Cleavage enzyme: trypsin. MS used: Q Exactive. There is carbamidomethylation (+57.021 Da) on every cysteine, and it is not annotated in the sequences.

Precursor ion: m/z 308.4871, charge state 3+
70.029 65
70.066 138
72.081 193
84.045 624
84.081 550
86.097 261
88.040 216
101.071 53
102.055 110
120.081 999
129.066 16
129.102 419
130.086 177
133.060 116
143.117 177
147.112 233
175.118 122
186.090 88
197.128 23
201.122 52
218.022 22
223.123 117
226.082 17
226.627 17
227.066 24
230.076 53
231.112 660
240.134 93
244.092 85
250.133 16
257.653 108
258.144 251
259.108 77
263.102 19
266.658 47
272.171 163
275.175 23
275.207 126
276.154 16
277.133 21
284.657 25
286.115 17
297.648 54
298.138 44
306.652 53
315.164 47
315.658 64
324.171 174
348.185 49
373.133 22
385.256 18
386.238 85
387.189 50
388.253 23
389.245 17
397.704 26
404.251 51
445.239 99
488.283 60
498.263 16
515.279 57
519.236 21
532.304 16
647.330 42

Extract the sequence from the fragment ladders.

For precursor m/z 308.4871 and charge 3+: neutral mass 922.439 Da.

y ions in order from the C-terminus, measured from water plus a proton (19.018):
y1 147.112: +128.094 = K
y2 275.207: +128.095 = K
y3 404.251: +129.044 = E
y4 532.304: +128.053 = Q
y5 647.330: +115.026 = D
From the end of the y ladder to the whole peptide (MH+): 276.12 = a gap that may be E + F (this step gives no order)

Together the steps give [276.12 Da]DQEKK, with each open stretch written as its mass.

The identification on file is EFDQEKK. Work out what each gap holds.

The gap of 276.12 is EF, calculated 276.111.
The whole peptide comes to 922.440 Da, against 922.439 measured.

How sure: almost certain, 99%
Annotation: 84.045: E-H2O immonium, 84.081: K-NH3 immonium, 88.040: D immonium, 101.071: Q immonium, 102.055: a1, 120.081: F immonium, 129.102: y1-H2O, 130.086: y1-NH3, 147.112: y1, 257.653: y4-H2O 2+, 258.144: y4-NH3 2+, 259.108: b2-H2O, 266.658: y4 2+, 275.207: y2, 315.164: y5-H2O 2+, 315.658: y5-NH3 2+, 324.171: y5 2+, 373.133: int DQE, 386.238: y3-H2O, 397.704: y6 2+, 404.251: y3, 515.279: y4-NH3, 532.304: y4, 647.330: y5